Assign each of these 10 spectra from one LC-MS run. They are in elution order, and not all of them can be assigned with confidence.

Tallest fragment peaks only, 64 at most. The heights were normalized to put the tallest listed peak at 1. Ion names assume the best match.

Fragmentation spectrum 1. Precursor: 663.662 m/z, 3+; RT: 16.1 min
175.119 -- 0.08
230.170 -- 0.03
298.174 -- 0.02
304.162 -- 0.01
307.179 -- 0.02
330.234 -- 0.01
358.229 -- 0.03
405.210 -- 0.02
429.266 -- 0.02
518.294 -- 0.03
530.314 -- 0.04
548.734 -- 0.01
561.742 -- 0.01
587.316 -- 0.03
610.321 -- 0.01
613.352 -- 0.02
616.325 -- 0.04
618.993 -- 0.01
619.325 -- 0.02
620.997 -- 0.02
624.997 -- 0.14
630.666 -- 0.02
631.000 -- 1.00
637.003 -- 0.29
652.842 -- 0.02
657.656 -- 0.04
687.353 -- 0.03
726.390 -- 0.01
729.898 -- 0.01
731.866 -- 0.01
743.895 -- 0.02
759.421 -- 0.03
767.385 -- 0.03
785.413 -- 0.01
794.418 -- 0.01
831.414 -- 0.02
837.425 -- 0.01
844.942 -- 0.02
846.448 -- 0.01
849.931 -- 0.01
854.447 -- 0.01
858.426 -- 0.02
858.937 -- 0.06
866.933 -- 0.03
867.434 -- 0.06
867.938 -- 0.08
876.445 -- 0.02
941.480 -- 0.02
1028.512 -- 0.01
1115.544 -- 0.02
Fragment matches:
175.119  y1
230.170  tag ion
304.162  y2
330.234  a1
358.229  b1
405.210  y3
429.266  b2
518.294  y4
530.314  b3
587.316  y5-H3PO4
613.352  b4-H2O
631.000  p-H3PO4+++
652.842  b10++
657.656  p-H2O+++
687.353  b11-H3PO4++
731.866  y13-H3PO4++
743.895  b12-H3PO4++
759.421  b5
767.385  y14-H3PO4++
794.418  b13-H3PO4++
846.448  b6
858.937  b14-H3PO4++
Best match: [+229.1629]-QATTQSSSQRS[+79.9663]LTER
Confidence: highly likely, 90%
Observed mass: 1987.964 Da
Residues whose order the peaks leave open: T4-Q5, S7-R10

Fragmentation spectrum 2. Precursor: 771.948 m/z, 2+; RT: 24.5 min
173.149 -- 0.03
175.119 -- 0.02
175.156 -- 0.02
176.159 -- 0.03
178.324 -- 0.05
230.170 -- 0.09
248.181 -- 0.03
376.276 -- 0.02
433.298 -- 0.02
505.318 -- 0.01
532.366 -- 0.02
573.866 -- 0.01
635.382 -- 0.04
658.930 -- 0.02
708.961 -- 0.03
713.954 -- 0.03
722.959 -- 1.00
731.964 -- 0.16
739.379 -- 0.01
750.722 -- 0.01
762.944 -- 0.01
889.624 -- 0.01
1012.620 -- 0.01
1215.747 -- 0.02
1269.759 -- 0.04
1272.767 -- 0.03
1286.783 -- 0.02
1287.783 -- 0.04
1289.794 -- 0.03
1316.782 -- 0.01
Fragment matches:
230.170  tag ion
376.276  y1
433.298  y2
532.366  y3
573.866  y6++
722.959  p-H3PO4++
762.944  p-H2O++
889.624  y4
1012.620  b5-H3PO4
Best match: [+229.1629]-S[+79.9663]QEK[+229.1629]VGK[+229.1629]
Confidence: almost certain, 99%
Observed mass: 1541.881 Da
Residues whose order the peaks leave open: Q2-E3

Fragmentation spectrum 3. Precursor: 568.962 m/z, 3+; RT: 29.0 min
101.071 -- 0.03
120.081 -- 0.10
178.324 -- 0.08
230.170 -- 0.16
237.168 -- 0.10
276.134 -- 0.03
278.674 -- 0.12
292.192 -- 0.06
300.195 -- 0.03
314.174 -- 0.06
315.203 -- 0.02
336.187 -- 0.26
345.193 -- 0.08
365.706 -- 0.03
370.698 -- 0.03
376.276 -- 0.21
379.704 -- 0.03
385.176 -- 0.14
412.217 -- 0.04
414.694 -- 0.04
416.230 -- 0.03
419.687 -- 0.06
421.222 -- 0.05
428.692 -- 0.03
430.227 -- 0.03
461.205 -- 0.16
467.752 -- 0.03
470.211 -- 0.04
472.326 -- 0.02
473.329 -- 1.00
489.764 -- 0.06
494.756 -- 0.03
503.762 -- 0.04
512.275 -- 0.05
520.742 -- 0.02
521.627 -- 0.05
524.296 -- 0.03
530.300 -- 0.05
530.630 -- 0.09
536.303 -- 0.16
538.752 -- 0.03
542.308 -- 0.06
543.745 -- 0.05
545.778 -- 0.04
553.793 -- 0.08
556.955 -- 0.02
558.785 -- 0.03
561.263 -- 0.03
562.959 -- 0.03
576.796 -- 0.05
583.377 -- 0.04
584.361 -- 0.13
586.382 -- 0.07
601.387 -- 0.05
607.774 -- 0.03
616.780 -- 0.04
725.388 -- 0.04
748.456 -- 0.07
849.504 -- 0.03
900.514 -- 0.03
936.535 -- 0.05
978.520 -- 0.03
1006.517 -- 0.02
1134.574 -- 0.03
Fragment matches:
101.071  immonium Q
120.081  immonium F
230.170  tag ion
237.168  y2++
276.134  int(FQ)
278.674  b3-H3PO4++
336.187  b4-H3PO4++
376.276  y1
379.704  b5-H3PO4++
385.176  b4++
419.687  b5-H2O++
428.692  b5++
430.227  b6-H3PO4++
470.211  b6-H2O++
473.329  y2
503.762  b7-H3PO4++
536.303  p-H3PO4+++
543.745  b7-H2O++
562.959  p-H2O+++
583.377  y3-H2O
584.361  y3-NH3
601.387  y3
607.774  b8-H2O++
616.780  b8++
748.456  y4
849.504  y5
936.535  y6
1006.517  b7-H3PO4
1134.574  b8-H3PO4
Best match: [+229.1629]-RTS[+79.9663]DSTFQPK[+229.1629]
Confidence: more likely than not, 70%
Close rivals: [+229.1629]-RT[+79.9663]SDSTFQPK[+229.1629], less likely, 30%
Positional isomers that this scan does not fully resolve.
Observed mass: 1703.864 Da

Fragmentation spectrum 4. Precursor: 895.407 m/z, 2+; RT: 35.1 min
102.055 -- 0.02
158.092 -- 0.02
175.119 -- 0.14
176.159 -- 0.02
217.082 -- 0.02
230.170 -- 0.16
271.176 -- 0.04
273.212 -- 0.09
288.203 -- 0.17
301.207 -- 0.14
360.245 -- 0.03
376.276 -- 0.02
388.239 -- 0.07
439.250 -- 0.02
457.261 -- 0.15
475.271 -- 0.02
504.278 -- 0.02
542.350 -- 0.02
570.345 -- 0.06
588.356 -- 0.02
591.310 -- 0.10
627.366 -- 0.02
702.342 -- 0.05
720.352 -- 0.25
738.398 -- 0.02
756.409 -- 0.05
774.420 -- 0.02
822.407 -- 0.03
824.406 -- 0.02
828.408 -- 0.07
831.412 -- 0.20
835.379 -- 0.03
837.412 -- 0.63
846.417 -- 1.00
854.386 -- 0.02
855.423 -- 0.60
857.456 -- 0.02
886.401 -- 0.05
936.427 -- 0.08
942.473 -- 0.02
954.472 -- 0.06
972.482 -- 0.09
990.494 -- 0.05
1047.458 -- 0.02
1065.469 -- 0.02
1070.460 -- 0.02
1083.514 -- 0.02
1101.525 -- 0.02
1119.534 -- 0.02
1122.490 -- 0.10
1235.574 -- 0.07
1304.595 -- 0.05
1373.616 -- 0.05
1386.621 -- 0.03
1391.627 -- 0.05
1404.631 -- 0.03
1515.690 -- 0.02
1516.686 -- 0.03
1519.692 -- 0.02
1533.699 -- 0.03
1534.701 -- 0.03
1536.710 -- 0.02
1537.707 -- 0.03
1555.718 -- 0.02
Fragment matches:
102.055  immonium E
158.092  y1-NH3
175.119  y1
217.082  int(TD)
230.170  tag ion
271.176  y2-NH3
273.212  a1
288.203  y2
301.207  b1
360.245  a2
388.239  b2
457.261  b3-H3PO4
504.278  y4
570.345  b4-H3PO4
591.310  y5
627.366  b5-H3PO4
702.342  y6-H2O
720.352  y6
756.409  b6-H3PO4
835.379  y7
846.417  p-H3PO4++
854.386  b6
857.456  b7-H3PO4
886.401  p-H2O++
936.427  y8
972.482  b8-H3PO4
1047.458  y9-H2O
1065.469  y9
1070.460  b8
1101.525  b9-H3PO4
1122.490  y10
1235.574  y11
1304.595  y12-H3PO4
1391.627  y13-H3PO4
1404.631  b12-H3PO4
Best match: [+229.1629]-ASS[+79.9663]LGETDESSELR
Confidence: almost certain, 99%
Observed mass: 1788.799 Da
Residues whose order the peaks leave open: S11-E12

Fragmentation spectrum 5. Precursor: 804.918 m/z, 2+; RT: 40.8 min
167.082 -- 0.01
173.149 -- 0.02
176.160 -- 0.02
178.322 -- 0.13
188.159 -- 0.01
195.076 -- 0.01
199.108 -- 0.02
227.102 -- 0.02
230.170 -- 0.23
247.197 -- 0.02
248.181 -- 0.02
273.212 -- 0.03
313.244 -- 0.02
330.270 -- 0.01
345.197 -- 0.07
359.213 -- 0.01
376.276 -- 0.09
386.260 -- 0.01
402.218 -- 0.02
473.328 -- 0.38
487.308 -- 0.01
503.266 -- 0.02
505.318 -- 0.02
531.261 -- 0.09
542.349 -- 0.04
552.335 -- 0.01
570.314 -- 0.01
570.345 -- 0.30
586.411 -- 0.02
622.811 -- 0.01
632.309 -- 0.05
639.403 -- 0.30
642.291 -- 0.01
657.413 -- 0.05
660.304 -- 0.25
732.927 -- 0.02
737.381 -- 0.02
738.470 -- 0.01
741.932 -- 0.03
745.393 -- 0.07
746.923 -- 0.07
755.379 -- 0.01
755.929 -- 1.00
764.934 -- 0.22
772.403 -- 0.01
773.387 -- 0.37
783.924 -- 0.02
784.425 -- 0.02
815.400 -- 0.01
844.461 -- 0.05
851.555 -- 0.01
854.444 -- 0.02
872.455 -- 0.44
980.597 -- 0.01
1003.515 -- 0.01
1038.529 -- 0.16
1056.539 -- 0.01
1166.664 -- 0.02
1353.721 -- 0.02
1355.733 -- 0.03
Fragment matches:
230.170  tag ion
345.197  b1
376.276  y1
402.218  b2
473.328  y2
503.266  a3
531.261  b3
542.349  y3-H3PO4
632.309  a4
639.403  y4-H3PO4
642.291  b4-H2O
660.304  b4
737.381  y4
738.470  y5-H3PO4
745.393  a5
755.379  b5-H2O
755.929  p-H3PO4++
773.387  b5
844.461  a6
851.555  y6-H3PO4
854.444  b6-H2O
872.455  b6
980.597  y7-H3PO4
1038.529  b8-H3PO4
1166.664  y9-H3PO4
Best match: [+229.1629]-DGEEIVPS[+79.9663]PK[+229.1629]
Confidence: almost certain, 99%
Observed mass: 1607.821 Da
Residues whose order the peaks leave open: P7-S8

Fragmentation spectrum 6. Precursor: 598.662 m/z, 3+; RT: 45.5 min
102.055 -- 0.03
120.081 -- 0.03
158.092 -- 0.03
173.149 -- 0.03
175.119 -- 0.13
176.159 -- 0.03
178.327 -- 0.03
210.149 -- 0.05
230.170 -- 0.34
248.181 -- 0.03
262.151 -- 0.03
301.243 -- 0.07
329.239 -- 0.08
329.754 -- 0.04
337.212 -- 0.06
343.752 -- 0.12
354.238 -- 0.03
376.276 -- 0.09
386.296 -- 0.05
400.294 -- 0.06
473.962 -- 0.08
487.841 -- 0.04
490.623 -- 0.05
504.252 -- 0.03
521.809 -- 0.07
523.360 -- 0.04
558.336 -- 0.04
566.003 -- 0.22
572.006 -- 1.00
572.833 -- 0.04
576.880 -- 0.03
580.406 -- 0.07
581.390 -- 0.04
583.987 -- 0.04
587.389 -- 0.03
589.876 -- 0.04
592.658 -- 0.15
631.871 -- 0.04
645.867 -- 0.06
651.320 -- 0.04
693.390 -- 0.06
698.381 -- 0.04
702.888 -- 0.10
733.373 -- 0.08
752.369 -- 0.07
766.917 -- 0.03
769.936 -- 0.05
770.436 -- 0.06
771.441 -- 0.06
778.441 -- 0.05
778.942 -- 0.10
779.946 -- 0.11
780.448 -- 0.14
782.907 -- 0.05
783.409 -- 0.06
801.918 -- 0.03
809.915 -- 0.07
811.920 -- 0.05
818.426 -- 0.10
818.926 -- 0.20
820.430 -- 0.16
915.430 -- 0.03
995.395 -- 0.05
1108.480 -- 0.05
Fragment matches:
120.081  immonium F
158.092  y1-NH3
175.119  y1
230.170  tag ion
262.151  y2
301.243  a1
329.239  b1
343.752  b2++
400.294  b3++
504.252  y4
521.809  b4++
566.003  p-H3PO4+++
592.658  p-H2O+++
645.867  b6++
651.320  y5
702.888  b7++
733.373  y9++
752.369  y6
766.917  b8++
801.918  b9-NH3++
995.395  y7
1108.480  y8
Best match: [+229.1629]-VK[+229.1629]IY[+79.9663]TFNQSR
Confidence: almost certain, 99%
Observed mass: 1792.964 Da
Residues whose order the peaks leave open: none

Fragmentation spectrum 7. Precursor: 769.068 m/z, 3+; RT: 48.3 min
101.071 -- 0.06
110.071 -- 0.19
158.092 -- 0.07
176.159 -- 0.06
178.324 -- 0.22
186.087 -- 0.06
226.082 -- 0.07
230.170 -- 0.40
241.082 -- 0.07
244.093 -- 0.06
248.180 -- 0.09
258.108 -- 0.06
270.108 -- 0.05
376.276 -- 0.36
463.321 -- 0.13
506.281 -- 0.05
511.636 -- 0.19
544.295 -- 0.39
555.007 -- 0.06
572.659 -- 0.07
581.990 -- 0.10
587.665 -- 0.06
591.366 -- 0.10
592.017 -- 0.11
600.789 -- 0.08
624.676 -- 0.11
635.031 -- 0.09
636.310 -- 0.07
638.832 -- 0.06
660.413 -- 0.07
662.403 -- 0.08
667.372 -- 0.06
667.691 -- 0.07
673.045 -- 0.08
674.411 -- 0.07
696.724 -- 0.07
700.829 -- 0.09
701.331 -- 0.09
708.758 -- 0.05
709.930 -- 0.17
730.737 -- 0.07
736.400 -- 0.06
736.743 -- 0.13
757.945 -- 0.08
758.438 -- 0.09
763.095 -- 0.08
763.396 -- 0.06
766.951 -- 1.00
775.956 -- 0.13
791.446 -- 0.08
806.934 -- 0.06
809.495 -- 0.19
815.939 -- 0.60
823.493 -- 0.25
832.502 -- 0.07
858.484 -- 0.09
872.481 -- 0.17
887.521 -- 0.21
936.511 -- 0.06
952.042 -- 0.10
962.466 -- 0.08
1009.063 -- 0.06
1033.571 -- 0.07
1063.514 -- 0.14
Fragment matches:
101.071  immonium Q
230.170  tag ion
463.321  b4-H3PO4++
674.411  b8-H3PO4++
709.930  b9-H3PO4++
736.400  p-H3PO4+++
763.396  p-NH3+++
766.951  b10-H3PO4++
806.934  b10-H2O++
815.939  b10++
823.493  b11-H3PO4++
872.481  b11++
887.521  b12-H3PO4++
936.511  b12++
952.042  b13-H3PO4++
1009.063  b14-H3PO4++
Best match: [+229.1629]-RLK[+229.1629]S[+79.9663]STSFANIQENAT
Confidence: more likely than not, 80%
Close rivals: [+229.1629]-RLK[+229.1629]SSTS[+79.9663]FANIQENAT, less likely, 10%
Positional isomers that this scan does not fully resolve.
Observed mass: 2304.182 Da

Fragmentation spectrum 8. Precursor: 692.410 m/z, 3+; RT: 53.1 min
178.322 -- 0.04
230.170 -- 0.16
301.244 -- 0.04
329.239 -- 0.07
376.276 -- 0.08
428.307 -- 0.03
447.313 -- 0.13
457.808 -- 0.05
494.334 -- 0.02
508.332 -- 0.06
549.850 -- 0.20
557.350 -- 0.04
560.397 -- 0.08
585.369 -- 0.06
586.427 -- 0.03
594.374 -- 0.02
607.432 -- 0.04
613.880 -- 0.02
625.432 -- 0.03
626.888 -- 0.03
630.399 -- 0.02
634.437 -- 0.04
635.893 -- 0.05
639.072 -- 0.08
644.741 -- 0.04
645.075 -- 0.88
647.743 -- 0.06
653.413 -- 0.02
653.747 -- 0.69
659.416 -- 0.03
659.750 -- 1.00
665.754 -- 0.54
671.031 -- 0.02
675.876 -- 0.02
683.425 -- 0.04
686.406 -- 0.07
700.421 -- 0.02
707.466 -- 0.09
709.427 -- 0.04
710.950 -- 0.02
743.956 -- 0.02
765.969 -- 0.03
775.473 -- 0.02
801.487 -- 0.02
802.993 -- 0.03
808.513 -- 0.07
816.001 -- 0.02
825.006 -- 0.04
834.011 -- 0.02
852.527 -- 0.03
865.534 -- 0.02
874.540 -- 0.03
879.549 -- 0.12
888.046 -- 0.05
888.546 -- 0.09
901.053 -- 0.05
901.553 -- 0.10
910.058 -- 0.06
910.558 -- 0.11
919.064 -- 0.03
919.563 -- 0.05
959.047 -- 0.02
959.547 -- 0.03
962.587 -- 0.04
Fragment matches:
230.170  tag ion
301.244  a1
329.239  b1
376.276  y1
428.307  b2
447.313  y2
457.808  b4++
508.332  b5++
549.850  b6-H3PO4++
557.350  b3
560.397  y3
585.369  b7-H3PO4++
635.893  b8-H3PO4++
659.750  p-H3PO4+++
675.876  b8-H2O++
686.406  p-H2O+++
707.466  y4
709.427  b9-H3PO4++
710.950  y9-H3PO4++
765.969  b10-H3PO4++
775.473  y10-H3PO4++
801.487  b11-H3PO4++
808.513  y5
825.006  y11-H3PO4++
879.549  y6
962.587  y7-H3PO4
Best match: [+229.1629]-VVEK[+229.1629]TT[+79.9663]ATFIAK[+229.1629]
Confidence: highly likely, 95%
Close rivals: [+229.1629]-VVEK[+229.1629]T[+79.9663]TATFIAK[+229.1629], less likely, 5%
Positional isomers that this scan does not fully resolve.
Observed mass: 2074.208 Da
Residues whose order the peaks leave open: none

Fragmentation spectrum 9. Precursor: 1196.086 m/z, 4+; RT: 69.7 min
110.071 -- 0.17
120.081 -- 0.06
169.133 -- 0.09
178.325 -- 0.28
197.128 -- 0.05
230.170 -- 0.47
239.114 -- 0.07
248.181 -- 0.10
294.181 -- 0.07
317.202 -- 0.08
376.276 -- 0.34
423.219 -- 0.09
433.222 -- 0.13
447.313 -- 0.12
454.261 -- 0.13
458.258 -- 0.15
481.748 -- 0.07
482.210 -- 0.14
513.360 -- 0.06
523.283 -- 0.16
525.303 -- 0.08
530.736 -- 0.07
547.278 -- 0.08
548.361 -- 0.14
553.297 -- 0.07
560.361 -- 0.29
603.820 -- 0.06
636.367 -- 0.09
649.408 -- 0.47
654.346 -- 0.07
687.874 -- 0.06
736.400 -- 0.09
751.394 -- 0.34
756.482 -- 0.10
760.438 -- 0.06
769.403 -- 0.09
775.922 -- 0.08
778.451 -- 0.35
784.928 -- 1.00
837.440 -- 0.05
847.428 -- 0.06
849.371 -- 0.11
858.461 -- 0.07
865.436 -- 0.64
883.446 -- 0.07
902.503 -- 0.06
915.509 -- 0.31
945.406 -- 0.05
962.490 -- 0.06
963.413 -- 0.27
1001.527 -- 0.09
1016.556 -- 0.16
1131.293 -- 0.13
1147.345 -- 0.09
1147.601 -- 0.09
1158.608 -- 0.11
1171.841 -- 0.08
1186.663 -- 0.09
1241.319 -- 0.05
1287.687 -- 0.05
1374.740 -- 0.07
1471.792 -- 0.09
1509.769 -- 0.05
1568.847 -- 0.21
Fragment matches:
110.071  immonium H
120.081  immonium F
169.133  int(PV-CO)
197.128  int(PV)
230.170  tag ion
239.114  int(TH)
294.181  int(PPV)
317.202  b1
376.276  y1
433.222  b6-H3PO4++
447.313  y2
454.261  b2
458.258  y6++
481.748  b7-H3PO4++
482.210  b6++
523.283  b3-H3PO4
530.736  b7++
548.361  y3
553.297  int(PPVTTG)
636.367  b4-H3PO4
649.408  y4
687.874  y11++
736.400  y12++
751.394  b5-H3PO4
760.438  y5-H2O
775.922  y13-H2O++
778.451  y5
784.928  y13++
849.371  b5
858.461  y14++
865.436  b6-H3PO4
915.509  y6
945.406  b6-H2O
962.490  b7-H3PO4
963.413  b6
1001.527  y23+++
1016.556  y7
1158.608  b9-H3PO4
1186.663  y9
1374.740  y11
1471.792  y12
1568.847  y13
Best match: [+229.1629]-SHS[+79.9663]LDNPPVTTGPS[+79.9663]PEAC[+45.9877]K[+229.1629]EQLLFPPSTGLTHETTAK[+229.1629]
Confidence: more likely than not, 70%
Close rivals: [+229.1629]-SHS[+79.9663]LDNPPVTT[+79.9663]GPSPEAC[+45.9877]K[+229.1629]EQLLFPPSTGLTHETTAK[+229.1629], less likely, 15%; [+229.1629]-SHS[+79.9663]LDNPPVT[+79.9663]TGPSPEAC[+45.9877]K[+229.1629]EQLLFPPSTGLTHETTAK[+229.1629], less likely, 10%
Positional isomers that this scan does not fully resolve.
Observed mass: 4780.315 Da

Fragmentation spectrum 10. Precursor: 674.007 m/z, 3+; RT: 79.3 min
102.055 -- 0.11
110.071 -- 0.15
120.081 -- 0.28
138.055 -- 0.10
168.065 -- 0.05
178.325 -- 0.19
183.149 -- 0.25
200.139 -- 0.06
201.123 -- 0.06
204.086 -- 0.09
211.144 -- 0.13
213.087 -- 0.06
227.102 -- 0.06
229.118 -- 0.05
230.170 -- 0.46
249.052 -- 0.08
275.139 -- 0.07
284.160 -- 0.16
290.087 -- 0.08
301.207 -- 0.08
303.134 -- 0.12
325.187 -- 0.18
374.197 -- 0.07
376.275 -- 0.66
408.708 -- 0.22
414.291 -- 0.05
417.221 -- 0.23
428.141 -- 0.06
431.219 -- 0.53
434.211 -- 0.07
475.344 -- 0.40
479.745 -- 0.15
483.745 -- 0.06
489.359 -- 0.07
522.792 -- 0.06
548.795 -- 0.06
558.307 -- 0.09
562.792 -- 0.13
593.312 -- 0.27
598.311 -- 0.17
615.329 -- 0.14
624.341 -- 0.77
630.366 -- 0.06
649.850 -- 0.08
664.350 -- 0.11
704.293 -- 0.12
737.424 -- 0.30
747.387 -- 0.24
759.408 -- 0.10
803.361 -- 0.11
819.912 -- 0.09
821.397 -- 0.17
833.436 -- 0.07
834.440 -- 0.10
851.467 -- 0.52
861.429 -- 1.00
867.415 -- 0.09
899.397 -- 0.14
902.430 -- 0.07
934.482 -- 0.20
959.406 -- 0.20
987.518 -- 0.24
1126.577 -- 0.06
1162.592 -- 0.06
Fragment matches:
120.081  immonium F
183.149  int(PL-CO)
211.144  int(PL)
230.170  tag ion
325.187  int(NPL)
376.275  y1
475.344  y2
522.792  y7-NH3++
593.312  b3
624.341  y3
664.350  b4
737.424  y4
747.387  b5-H3PO4
834.440  y5-NH3
851.467  y5
861.429  b6-H3PO4
959.406  b6
Best match: [+229.1629]-TFDAT[+79.9663]NPLNLC[+45.9877]VK[+229.1629]
Confidence: almost certain, 99%
Observed mass: 2018.999 Da
Residues whose order the peaks leave open: T1-D3, T5-N6, P7-L8

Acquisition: Organism: Mus musculus. Experimental condition: strain: C57BL/6J; material: quadriceps muscle; extract: TiO2 phosphopeptide enrichment (acetyl-lysine flow-through); sex: male; mixed groups: young, aged, aged + Corylin, pooled reference. The enzyme used for digestion was trypsin. MS instrument: Orbitrap Fusion Lumos.